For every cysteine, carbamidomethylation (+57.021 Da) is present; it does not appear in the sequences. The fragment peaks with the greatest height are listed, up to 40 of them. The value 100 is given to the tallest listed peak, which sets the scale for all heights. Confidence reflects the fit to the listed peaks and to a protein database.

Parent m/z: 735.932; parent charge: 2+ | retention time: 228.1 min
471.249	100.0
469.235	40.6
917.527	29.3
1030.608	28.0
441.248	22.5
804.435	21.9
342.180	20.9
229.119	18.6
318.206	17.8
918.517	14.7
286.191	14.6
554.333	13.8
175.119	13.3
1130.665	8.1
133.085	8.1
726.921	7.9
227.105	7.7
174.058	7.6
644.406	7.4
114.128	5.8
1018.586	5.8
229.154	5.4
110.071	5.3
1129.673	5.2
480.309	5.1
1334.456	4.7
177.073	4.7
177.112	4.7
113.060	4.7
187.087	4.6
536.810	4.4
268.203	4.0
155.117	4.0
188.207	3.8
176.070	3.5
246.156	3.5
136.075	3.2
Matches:
  (+42.01)-IWVLICTALLAR (0.99)
Molecular formula: C69H115N17O16S; Bonds covered: 7 of 11; From protein: Probable ATP-dependent RNA helicase DDX52 (DDX52, Q9Y2R4); Position in protein: 463-474; Taxon: Homo sapiens; Measured neutral mass: 1469.849 Da; Order not shown by the fragments: I1-W2, T7-L10
Assignments:
y1+	175.12
y2+	246.16
y6+	644.41
y7+	804.44
y8+	917.53
y9+	1030.61
y10+	1129.67
b2+	342.18
b3+	441.25
b4+	554.33
precursor-H2O++	726.92

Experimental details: Species: Homo sapiens. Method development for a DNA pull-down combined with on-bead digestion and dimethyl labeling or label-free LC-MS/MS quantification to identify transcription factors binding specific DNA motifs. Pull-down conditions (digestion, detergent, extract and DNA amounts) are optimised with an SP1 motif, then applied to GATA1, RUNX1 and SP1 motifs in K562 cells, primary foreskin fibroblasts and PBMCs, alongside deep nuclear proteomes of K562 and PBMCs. Recorded for this sample: method: dimethyl labeling, forward. Protein digestion was performed with trypsin. The experiment used HCD for fragmentation.